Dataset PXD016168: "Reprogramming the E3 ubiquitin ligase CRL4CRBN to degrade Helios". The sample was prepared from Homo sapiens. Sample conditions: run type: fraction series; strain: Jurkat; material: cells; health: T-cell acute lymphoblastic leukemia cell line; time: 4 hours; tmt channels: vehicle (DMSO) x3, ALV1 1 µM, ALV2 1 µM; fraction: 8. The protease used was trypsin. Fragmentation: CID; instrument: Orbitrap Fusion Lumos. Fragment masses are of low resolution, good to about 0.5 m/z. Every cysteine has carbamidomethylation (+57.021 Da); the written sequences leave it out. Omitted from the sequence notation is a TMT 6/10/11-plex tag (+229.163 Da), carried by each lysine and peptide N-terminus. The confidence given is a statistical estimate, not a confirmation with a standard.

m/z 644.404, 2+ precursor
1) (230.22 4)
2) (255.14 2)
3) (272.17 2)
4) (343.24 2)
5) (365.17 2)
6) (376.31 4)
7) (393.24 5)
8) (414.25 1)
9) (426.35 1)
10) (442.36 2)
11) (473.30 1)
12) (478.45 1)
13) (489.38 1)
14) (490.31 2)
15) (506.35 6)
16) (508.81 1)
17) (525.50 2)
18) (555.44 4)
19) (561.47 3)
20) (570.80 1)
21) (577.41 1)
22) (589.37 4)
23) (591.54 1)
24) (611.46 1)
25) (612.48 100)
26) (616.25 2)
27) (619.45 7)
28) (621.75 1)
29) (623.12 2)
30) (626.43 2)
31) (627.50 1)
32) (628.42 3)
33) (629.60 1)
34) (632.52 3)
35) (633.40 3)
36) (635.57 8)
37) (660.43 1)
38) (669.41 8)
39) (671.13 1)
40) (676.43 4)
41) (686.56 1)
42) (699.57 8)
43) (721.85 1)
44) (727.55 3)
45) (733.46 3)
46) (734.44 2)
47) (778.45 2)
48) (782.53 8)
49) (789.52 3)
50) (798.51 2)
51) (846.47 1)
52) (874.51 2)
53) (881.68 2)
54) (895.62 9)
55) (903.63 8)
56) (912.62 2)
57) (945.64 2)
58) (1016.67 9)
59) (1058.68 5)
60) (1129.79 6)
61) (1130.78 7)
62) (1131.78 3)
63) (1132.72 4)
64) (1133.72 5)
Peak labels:
ion	m/z
y(2) +PR	272.17
y(5) +LNL	612.48
y(6) +G	669.41
y(7) +L	782.53
y(8) +L	895.62
b(1) +Y	393.24
b(2) +L	506.35
b(3) +L	619.45
b(4) +G	676.43
b(5) +L	789.52
b(6) +N	903.63
b(7) +L	1016.67
y(2)-NH3	255.14
a(1)	365.17
precursor-H2O^2	635.57
Sequences that fit:
- YLLGLNLPR (0.99)
PTMs: only the fixed ones
Theoretical neutral mass: 1286.7913 Da
Bonds covered: 7 of 8
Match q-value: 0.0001
From protein: Sulfate transporter (SLC26A2, P50443)
Residues: 271-279
Species: Homo sapiens
Observed mass: 1286.793 Da
Stretches of unproven order: P8-R9